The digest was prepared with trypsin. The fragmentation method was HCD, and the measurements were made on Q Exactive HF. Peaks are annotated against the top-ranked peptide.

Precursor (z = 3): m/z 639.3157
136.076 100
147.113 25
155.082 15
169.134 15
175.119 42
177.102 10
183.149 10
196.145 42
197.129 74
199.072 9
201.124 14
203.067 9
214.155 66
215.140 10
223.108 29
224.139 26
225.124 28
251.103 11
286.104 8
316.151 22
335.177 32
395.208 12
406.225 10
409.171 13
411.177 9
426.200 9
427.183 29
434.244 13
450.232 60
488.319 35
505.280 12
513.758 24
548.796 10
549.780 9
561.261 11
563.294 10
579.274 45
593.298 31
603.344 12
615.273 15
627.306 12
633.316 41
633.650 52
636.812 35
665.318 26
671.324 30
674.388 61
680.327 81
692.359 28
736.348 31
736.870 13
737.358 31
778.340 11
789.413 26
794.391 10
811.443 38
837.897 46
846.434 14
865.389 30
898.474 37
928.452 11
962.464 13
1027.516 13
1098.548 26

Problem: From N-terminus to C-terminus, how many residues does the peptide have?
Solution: 18 residues.

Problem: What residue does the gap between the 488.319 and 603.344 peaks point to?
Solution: The gap is 115.025, which matches aspartate (D), residue mass 115.027.

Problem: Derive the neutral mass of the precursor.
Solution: The calculation (m/z − 1.00728) × 3 returns 1914.925 Da.

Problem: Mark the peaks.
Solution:
175.119 y1
488.319 y4
603.344 y5
674.388 y6
811.443 y7
406.225 y7(2+)
898.474 y8
1027.516 y9
1098.548 y10
549.780 y10(2+)
593.298 y11(2+)
636.812 y12(2+)
680.327 y13(2+)
736.870 y14(2+)
794.391 y15(2+)
837.897 y16(2+)
671.324 y13-18(2+)
224.139 b2-18
225.124 b2-17
426.200 b4-18
427.183 b4-17
627.306 b6-17
214.155 a2
633.316 precursor-18(3+)
201.124 internal LS
203.067 internal SD
316.151 internal LSD
633.650 precursor-18(3+) M+1

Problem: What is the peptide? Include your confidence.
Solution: QLSDLSSSAESHADTVIR, probability 99%
Likely interfering peptide: GFC(+57.02)HLYSGQEAC(+57.02)AVGMK (3+, m/z 638.95): y1 147.113, y3 335.177, y4 434.244, y5 505.280, b5 615.273, y7 736.348, y8 865.389